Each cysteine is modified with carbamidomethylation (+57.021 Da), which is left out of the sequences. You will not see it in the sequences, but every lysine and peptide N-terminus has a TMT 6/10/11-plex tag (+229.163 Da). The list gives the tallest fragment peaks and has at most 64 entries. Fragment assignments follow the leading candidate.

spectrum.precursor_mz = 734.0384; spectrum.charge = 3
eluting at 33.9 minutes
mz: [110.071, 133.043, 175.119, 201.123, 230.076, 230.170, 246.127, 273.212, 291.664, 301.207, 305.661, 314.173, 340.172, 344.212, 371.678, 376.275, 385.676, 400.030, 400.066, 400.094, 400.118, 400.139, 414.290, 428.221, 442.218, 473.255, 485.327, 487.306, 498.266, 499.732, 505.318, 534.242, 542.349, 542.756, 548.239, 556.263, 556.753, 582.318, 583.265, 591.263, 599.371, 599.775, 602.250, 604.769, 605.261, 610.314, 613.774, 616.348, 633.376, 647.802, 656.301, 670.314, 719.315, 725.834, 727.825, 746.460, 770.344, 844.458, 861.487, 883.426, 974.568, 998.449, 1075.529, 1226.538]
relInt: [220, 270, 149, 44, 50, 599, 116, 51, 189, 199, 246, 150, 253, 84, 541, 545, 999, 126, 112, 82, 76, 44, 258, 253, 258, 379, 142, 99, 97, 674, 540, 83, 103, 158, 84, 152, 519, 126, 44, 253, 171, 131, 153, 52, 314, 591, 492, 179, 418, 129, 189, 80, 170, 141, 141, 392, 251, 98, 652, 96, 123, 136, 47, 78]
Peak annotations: y1 (376.275), y2 (505.318), y3 (633.376), y4 (746.460), y5 (861.487), y6 (974.568), b1 (344.212), b2 (473.255), b3 (610.314), b3++ (305.661), b4 (770.344), b4++ (385.676), b5 (883.426), b5++ (442.218), b6 (998.449), b6++ (499.732), b7++ (556.753), b8 (1226.538), b8++ (613.774), b9++ (670.314), b10++ (727.825), y2-H2O (487.306), y3-NH3 (616.348), y5-NH3 (844.458), b7-NH3++ (548.239), b8-H2O++ (604.769), b8-NH3++ (605.261), b10-NH3++ (719.315), a3 (582.318), internal-DN (230.076), immonium H (110.071), immonium C(cam) (133.043), tag ion (230.170)
Best match: NEHCIDNNIDLQEK
Posterior probability: 99%
Also possible: -
Modifications: only the fixed ones | Elemental formula: C86[13C]8H152N24[15N]2O32S | Explained intensity: 68% | From protein: R3H domain containing 1 (R3hdm1, A0A8I5ZLR3) | Residues: 46-59 | Species: Rattus norvegicus | Observed mass: 2199.093 Da

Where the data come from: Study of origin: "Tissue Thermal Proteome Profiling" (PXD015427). Sampled organism(s): Rattus norvegicus. Protein digestion was performed with trypsin. Fragmentation by HCD; spectra measured on Q Exactive.